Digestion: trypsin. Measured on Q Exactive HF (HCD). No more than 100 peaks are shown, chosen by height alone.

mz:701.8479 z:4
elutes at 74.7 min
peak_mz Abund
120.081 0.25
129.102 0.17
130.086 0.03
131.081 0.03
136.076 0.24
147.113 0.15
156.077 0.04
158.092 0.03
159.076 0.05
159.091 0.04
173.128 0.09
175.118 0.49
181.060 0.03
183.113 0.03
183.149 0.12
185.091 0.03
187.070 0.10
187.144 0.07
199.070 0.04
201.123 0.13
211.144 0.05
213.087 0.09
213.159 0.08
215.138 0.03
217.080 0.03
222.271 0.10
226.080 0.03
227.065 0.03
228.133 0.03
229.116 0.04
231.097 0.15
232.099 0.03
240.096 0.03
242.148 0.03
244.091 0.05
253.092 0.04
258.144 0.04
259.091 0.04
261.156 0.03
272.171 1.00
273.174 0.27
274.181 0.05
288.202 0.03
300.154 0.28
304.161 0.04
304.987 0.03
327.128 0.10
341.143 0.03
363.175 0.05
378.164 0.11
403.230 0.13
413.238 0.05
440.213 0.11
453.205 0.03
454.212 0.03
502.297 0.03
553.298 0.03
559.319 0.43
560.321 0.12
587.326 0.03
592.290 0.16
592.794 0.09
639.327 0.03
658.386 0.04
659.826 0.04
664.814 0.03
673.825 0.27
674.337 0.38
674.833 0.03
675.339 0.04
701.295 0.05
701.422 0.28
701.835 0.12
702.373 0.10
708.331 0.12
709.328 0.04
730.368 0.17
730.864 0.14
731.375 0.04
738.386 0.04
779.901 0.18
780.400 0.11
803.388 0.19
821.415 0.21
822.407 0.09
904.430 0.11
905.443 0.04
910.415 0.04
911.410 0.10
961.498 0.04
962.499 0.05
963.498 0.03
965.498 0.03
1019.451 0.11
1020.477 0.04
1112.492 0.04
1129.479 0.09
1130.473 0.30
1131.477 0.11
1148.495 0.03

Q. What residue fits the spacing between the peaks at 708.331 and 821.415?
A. For a gap of 113.084, the match is leucine or isoleucine (L/I), with residue mass 113.084.

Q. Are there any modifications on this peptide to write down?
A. Yes, it is modified: deamidation on N2.

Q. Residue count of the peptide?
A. The peptide has 25 residues.

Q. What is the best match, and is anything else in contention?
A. HN(+0.98)GIDGLIPHQYIVVQDTEDGVVER [near certain]

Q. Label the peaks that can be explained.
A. 175.118 = y1, 304.161 = y2, 403.230 = y3, 502.297 = y4, 559.319 = y5, 674.337 = y6, 803.388 = y7, 904.430 = y8, 1019.451 = y9, 253.092 = b2, 708.331 = b7, 821.415 = b8, 592.290 = b11++, 673.825 = b12++, 730.368 = b13++, 779.901 = b14++, 553.298 = b15+++, 158.092 = y1-NH3, 1130.473 = y10-NH3, 664.814 = b12-H2O++, 363.175 = internal-PHQ, 639.327 = internal-PHQYI, 136.076 = imm. Y, 560.321 = y5 isotope, 592.794 = b11++ isotope, 675.339 = y6 isotope, 709.328 = b7 isotope, 730.864 = b13++ isotope, 780.400 = b14++ isotope, 1131.477 = y10-NH3 isotope

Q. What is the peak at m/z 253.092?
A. The ion b2 gives the peak at m/z 253.092; it corresponds to the first 2 residues (HN), charge 1+.

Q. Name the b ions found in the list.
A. b2, b7, b8, b11, b12, b13, b14 and b15.

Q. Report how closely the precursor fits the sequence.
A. The calculated m/z comes out at 701.8517, for an error of -5.4 ppm.

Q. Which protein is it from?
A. SLIT-ROBO Rho GTPase-activating protein 2 (Srgap2, Q91Z67), residues 770 to 794.